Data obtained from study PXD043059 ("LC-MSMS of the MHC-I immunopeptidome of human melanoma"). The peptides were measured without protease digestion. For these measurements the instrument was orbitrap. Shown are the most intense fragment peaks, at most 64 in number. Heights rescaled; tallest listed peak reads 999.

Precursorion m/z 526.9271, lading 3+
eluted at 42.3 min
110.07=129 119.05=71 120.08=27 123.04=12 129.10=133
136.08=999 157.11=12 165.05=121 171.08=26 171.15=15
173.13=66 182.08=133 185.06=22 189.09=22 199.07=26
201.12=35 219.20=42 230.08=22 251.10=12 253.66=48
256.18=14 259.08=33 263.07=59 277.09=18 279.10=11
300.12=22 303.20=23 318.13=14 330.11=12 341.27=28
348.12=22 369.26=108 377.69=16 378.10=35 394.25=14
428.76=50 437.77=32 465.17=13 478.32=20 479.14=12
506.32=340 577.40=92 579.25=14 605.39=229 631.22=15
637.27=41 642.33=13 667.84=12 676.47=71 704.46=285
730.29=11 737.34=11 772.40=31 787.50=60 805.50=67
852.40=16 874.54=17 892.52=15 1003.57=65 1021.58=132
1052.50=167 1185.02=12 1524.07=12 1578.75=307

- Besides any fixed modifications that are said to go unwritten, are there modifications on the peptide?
  Yes, the peptide has oxidation on M10.

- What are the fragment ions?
  y1 +Y	182.08
b2 +RV	256.18
b3 +I	369.26
b4 +H	506.32
b4++	253.66
b5 +V	605.39
b5++	303.20
b6 +V	704.46
b7 +T	805.50
b9 +SE	1021.58
b11++ +M[Oxidation]D	642.33
y2-NH3	279.10
b2-NH3++	120.08
b7-H2O	787.50
b7-H2O++	394.25
b8-H2O	874.54
b8-H2O++	437.77
b9-H2O	1003.57
a3	341.27
a4	478.32
a5	577.40
a6	676.47
TS-H2O internal	171.08
VT-CO internal	173.13
TS internal	189.09
VT internal	201.12
DN internal	230.08
EM[Oxidation]-H2O internal	259.08
M[Oxidation]D internal	263.07
EM[Oxidation] internal	277.09
TSE-H2O internal	300.12
TSE internal	318.13
TSEM[Oxidation] internal	465.17
SEM[Oxidation]D internal	479.14
imm(H)	110.07
imm(Y)	136.08

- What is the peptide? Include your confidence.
    RVIHVVTSEM[Oxidation]DNY | 99%